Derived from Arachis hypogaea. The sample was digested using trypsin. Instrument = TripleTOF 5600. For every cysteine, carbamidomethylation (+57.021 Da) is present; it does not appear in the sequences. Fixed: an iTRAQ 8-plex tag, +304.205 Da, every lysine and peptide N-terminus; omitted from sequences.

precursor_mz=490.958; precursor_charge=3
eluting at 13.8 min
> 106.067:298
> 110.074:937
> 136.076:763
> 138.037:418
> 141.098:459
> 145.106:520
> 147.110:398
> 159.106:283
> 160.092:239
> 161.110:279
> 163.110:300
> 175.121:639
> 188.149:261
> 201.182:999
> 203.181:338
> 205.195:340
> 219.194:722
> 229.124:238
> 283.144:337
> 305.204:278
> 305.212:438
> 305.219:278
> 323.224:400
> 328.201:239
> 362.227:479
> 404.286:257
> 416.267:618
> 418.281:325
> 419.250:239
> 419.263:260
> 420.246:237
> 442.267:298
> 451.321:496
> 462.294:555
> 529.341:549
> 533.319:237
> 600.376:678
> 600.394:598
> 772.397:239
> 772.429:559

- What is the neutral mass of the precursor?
  Take the m/z, subtract 1.00728, multiply what remains by 3, and you get 1469.852 Da.

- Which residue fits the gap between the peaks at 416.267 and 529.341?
  The residue mass of leucine or isoleucine (L/I) is 113.084, which matches the gap of 113.074.

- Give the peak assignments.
  175.121: y1, 305.212: tag ion, 328.201: y3-NH3, 416.267: y4, 419.250: b2, 462.294: a3, 529.341: y5, 600.376: y6, 772.429: b6

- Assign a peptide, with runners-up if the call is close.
  GGAPANVAIAVAR, near certain, 99%

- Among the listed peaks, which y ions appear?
  y1, y4, y5 and y6.

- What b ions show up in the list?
  b2 and b6.

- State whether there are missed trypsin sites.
  No site was missed.

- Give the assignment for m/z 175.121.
  Peak at m/z 175.121, assigned y1: the last residue (R), charge 1+.